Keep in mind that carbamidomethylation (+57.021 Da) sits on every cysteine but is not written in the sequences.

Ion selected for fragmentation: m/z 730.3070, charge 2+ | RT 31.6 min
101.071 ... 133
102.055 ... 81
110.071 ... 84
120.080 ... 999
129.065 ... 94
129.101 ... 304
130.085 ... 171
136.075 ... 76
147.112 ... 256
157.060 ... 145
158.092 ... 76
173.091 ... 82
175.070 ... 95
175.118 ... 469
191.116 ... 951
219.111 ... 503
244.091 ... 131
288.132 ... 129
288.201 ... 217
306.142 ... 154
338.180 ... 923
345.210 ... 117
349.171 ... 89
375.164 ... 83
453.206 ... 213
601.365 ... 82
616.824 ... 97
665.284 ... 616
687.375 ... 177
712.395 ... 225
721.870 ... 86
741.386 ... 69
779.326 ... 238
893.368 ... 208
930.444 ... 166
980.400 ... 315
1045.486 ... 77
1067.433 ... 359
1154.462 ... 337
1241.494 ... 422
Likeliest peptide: AFSSSSNNPDDYR
Confidence: 0.99
Modifications: none
Calculated monoisotopic mass: 1458.6012 Da
Matched intensity: 73%
Cleavages seen: 10 of 12
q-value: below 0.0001
Protein match: Signal transducer and activator of transcription (stat5a, A0A671XXQ2)
Position in protein: 539-551
Order taken from the database: A1-F2, P9-D10
Ions assigned:
mz,ion
120.080,Imm-F
136.075,Imm-Y
157.060,internal SS-H2O
158.092,y1-NH3
175.070,internal SS
175.118,y1
191.116,a2
219.111,b2
288.132,b3-H2O
306.142,b3
338.180,y2
375.164,b4-H2O
453.206,y3
665.284,y5
779.326,y6
893.368,y7
980.400,y8
1067.433,y9
1154.462,y10
1241.494,y11

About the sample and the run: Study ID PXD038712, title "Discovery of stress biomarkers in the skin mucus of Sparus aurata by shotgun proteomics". The origin of the sample is Sparus aurata. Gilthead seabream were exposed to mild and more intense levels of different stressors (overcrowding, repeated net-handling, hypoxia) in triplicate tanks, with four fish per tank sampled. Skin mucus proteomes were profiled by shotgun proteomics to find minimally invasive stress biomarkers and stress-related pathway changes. Experimental condition: material: skin mucus; treatment: hypoxia. Digestion: trypsin. MS/MS acquired on Q Exactive.